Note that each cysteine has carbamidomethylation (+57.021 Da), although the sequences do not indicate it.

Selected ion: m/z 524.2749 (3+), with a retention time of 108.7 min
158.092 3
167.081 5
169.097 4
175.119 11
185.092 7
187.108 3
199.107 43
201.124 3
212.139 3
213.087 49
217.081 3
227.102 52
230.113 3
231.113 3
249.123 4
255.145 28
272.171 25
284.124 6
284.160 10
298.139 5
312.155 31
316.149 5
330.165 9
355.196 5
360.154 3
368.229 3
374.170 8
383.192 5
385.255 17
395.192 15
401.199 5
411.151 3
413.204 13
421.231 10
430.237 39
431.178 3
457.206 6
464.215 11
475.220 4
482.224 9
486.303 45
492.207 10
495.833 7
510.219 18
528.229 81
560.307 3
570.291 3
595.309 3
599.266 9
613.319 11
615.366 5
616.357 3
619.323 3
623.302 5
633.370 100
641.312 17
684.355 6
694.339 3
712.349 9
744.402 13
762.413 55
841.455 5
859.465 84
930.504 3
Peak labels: y5 = 633.37; y7 = 859.47; b5 = 528.23; y6 = 762.41; PE internal = 227.10; b2 = 213.09; y4 = 486.30; PE-CO internal = 199.11; y7 2+ = 430.24; b3 = 312.16; y2-NH3 = 255.15; y2 = 272.17; b5-H2O = 510.22; y3 = 385.26; b6 = 641.31; b4-H2O = 395.19; b4 = 413.20; y6-H2O = 744.40; a6 = 613.32; y1 = 175.12; a3 = 284.16; y7-H2O 2+ = 421.23; TDI internal = 330.17; b7 = 712.35; PEF internal = 374.17; a2 = 185.09; a7 = 684.36; APE internal = 298.14; y7-H2O = 841.46; DVT internal = 316.15; y5-H2O = 615.37; b6-H2O = 623.30; TDIA internal = 401.20; PEFT internal = 475.22; AP internal = 169.10; FT internal = 249.12; VT internal = 201.12; TD internal = 217.08; y3-NH3 = 368.23; DVTD internal = 431.18; b7-H2O = 694.34; FT-H2O internal = 231.11; y8 = 930.50; y1-NH3 = 158.09
Interpretation: PDVTDIAPEFTLPR (99%)
Modified residues: none | Monoisotopic mass: 1569.8039 Da | Precursor mass error: -0.6 ppm | Share of listed intensity explained: 90% | Cleavages seen: 12 of 13 | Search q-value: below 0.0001 | Order taken from the database: P1-D2

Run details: Species listed for the study: Alteromonas macleodii and Ruegeria pomeroyi DSS-3. The sample: strain: DSS-3; material: cells; medium: acetate. enzyme=trypsin. Acquisition was done on Orbitrap Fusion.